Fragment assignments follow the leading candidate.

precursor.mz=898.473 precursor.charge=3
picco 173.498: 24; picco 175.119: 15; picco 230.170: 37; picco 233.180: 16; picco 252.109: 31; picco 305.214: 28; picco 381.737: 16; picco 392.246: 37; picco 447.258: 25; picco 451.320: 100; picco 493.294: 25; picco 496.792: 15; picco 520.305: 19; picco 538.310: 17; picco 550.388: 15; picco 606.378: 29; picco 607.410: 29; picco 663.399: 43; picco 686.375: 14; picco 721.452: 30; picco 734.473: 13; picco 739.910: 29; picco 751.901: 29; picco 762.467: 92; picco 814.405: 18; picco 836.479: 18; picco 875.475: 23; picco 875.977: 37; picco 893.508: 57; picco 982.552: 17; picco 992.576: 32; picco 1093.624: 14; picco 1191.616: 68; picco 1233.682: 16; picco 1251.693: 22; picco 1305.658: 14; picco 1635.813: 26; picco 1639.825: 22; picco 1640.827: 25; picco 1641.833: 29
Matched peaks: internal HN = 252.109 | cleaved tag = 305.214 | b1 = 392.246 | y1 = 451.320 | b2 = 493.294 | y2 = 550.388 | b3 = 606.378 | y3 = 607.410 | b4 = 663.399 | y4 = 721.452 | a5 = 734.473 | b12^2+ = 751.901 | b5 = 762.467 | y5 = 836.479 | b6 = 893.508 | b7 = 992.576 | b8 = 1093.624 | y8 = 1191.616 | b10-H2O = 1233.682 | b10 = 1251.693 | y9 = 1305.658
Rank 1: (+304.21)-STIGVMVTASHNPEEDNGVK(+304.21) (prob. 0.99)
Molecular formula: C102[13C]14H191N27[15N]4O39S
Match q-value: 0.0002
Protein match: Phosphoacetylglucosamine mutase (Pgm3, A6I1U8)
Organism: Rattus norvegicus
Measured neutral mass: 2692.397 Da

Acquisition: Taxonomy: Rattus norvegicus. Sample details: material: whole brain. Cleaved with trypsin. Fragmentation: HCD; instrument: Orbitrap Fusion.